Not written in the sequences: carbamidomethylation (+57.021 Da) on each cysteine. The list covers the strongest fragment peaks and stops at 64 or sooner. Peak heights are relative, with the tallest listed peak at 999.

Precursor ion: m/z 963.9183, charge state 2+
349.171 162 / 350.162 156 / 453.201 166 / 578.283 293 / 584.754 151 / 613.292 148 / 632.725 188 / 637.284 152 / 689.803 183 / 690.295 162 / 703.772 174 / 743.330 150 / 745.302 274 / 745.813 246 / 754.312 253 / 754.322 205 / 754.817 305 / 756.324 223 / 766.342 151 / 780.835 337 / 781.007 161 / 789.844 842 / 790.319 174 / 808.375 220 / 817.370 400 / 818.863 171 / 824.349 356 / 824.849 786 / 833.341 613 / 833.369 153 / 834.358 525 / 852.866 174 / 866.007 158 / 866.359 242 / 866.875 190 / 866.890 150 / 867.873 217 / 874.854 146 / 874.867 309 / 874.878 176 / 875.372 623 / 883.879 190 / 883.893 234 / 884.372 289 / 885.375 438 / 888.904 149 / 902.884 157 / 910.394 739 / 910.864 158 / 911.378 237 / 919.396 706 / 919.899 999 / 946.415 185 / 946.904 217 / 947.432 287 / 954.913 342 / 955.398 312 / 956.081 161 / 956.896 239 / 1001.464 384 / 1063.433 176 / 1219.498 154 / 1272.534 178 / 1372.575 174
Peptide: MYFLTAHHCGMGTASTAA - confident, 99%
Molecular formula: C82H123N23O25S3 | Monoisotopic mass: 1925.8223 Da | Precursor error: -0.1 ppm | Termini: one end was not made by the enzyme | Stretches of unproven order: M1-F3, T5-H7, G10-M11, G12-T13
Peak assignments: 349.171 -> y4, 578.283 -> y7, 743.330 -> y15++, 745.302 -> b13-H2O++, 754.322 -> b13++, 754.817 -> b13++ isotope, 766.342 -> y9, 780.835 -> b14-H2O++, 789.844 -> b14++, 824.349 -> b15-H2O++, 833.341 -> b15++, 874.867 -> b16-H2O++, 875.372 -> b16-H2O++ isotope, 883.879 -> b16++, 910.394 -> b17-H2O++, 919.396 -> b17++, 919.899 -> b17++ isotope, 954.913 -> precursor-H2O++, 955.398 -> precursor-NH3++, 1001.464 -> b8, 1063.433 -> y11, 1372.575 -> y14

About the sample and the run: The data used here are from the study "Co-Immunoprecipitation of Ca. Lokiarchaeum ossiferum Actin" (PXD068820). organism=Candidatus Lokiarchaeum ossiferum. The sample: material: formaldehyde-crosslinked cell lysate; treatment: anti-Lokiactin antibody pull-down; extract: immunoprecipitation, on-bead digest. Digest: trypsin. Instrument used: timsTOF HT.